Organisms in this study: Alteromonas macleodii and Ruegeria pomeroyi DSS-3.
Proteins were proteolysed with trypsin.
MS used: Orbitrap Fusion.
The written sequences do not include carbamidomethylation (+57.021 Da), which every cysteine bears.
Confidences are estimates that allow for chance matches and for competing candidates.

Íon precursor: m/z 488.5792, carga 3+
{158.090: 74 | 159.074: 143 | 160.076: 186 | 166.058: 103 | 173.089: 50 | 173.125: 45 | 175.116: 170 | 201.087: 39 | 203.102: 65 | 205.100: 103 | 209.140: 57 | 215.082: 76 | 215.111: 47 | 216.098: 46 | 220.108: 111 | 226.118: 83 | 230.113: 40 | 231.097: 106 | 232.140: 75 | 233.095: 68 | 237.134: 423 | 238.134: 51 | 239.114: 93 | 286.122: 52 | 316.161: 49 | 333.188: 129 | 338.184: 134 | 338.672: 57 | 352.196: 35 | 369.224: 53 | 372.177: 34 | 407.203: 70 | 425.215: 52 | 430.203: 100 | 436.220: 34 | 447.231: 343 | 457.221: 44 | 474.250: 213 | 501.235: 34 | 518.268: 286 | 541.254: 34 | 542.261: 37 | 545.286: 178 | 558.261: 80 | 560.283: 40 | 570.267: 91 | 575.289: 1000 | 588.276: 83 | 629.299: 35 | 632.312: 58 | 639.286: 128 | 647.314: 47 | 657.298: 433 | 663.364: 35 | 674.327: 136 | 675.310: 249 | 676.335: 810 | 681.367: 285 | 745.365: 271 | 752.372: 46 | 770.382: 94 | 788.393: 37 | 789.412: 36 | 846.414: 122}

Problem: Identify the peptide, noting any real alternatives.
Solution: VHTSYSITGANTGR [0.99]

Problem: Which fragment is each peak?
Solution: 175.116 = y_1, 232.140 = y_2, 333.188 = y_3, 447.231 = y_4, 518.268 = y_5, 575.289 = y_6, 676.335 = y_7, 338.672 = y_7(2+), 237.134 = b_2, 338.184 = b_3, 425.215 = b_4, 588.276 = b_5, 675.310 = b_6, 788.393 = b_7, 158.090 = y_1-17, 215.111 = y_2-17, 316.161 = y_3-17, 430.203 = y_4-17, 558.261 = y_6-17, 407.203 = b_4-18, 570.267 = b_5-18, 657.298 = b_6-18, 770.382 = b_7-18, 436.220 = b_8-18(2+), 209.140 = a_2, 560.283 = a_5, 647.314 = a_6, 216.098 = int(NT), 230.113 = int(TGA), 239.114 = int(HT)

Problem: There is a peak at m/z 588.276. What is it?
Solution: The ion at m/z 588.276 is b_5, corresponding to the first 5 residues (VHTSY), charge 1+.